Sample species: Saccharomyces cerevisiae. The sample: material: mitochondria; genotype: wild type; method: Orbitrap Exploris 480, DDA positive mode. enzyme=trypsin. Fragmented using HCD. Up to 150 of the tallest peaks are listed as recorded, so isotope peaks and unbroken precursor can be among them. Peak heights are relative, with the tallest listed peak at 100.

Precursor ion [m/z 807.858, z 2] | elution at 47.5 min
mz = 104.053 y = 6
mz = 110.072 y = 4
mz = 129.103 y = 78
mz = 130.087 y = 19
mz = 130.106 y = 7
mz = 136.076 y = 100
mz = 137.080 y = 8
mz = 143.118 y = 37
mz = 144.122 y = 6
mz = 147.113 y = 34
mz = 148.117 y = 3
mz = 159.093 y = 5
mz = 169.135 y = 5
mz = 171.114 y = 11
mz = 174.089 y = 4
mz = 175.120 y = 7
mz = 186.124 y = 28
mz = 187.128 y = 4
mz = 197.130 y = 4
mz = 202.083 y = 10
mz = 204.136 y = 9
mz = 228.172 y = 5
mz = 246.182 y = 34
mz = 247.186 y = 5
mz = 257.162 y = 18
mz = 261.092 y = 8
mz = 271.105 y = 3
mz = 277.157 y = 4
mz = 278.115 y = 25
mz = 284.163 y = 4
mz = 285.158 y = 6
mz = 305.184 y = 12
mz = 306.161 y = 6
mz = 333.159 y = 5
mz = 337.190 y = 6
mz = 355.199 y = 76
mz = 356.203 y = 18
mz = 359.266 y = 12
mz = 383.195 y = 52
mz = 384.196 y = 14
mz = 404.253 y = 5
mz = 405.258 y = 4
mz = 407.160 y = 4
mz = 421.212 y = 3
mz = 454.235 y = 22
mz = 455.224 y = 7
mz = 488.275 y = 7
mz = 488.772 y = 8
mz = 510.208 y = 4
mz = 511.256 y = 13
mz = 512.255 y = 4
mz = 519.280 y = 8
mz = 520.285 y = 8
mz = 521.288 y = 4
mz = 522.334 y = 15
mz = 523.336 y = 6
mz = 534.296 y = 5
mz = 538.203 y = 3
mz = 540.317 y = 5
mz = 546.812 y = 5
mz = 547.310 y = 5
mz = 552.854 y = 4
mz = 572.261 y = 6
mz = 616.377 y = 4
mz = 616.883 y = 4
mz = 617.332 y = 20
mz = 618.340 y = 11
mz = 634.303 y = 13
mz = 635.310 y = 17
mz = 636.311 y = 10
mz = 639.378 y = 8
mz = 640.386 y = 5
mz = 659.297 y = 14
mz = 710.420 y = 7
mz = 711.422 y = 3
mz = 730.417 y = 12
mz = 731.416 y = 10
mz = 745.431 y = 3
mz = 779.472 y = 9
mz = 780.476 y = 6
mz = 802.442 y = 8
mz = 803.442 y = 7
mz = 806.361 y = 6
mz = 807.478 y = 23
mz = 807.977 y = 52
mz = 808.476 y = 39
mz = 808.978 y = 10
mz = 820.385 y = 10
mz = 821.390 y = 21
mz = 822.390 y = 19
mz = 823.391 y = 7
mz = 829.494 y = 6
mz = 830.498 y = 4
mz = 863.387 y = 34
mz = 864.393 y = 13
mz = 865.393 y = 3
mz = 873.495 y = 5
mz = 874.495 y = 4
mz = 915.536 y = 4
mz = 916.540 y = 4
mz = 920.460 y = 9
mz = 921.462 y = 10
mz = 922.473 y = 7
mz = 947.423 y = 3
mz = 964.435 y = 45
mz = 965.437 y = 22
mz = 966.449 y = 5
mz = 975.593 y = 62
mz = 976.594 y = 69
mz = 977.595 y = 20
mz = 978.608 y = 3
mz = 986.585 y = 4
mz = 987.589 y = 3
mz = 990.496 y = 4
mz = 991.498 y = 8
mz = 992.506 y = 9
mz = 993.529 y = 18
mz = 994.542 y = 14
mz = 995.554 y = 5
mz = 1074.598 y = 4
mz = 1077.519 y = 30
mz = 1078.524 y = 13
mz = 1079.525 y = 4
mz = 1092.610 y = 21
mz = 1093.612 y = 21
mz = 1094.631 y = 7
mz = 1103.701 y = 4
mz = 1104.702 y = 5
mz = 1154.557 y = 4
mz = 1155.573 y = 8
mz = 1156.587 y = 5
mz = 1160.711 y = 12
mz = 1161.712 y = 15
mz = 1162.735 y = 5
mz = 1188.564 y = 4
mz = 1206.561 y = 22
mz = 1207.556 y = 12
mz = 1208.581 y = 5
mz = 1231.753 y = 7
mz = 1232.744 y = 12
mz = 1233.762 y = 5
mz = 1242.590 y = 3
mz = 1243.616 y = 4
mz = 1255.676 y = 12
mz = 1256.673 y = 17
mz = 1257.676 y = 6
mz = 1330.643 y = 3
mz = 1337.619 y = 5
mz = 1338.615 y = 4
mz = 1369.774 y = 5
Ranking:
1. GGYMELTGFSHEMR (confidence 99%)
Mods: none | Bonds covered: 9 of 13 | Source protein: Alanine aminotransferase, mitochondrial (ALT1, P52893) | Position in protein: 422-435 | Protein's organism: Saccharomyces cerevisiae
Fragment assignments:
  104.053 imm. M
  110.072 imm. H
  136.076 imm. Y
  137.080 imm. Y M+1
  175.120 y1
  278.115 b3
  306.161 y2
  510.208 a5
  538.203 b5
  572.261 y4
  659.297 y5
  863.387 y7
  864.393 y7 M+1
  865.393 y7 M+2
  964.435 y8
  965.437 y8 M+1
  1077.519 y9
  1078.524 y9 M+1
  1079.525 y9 M+2
  1206.561 y10
  1207.556 y10 M+1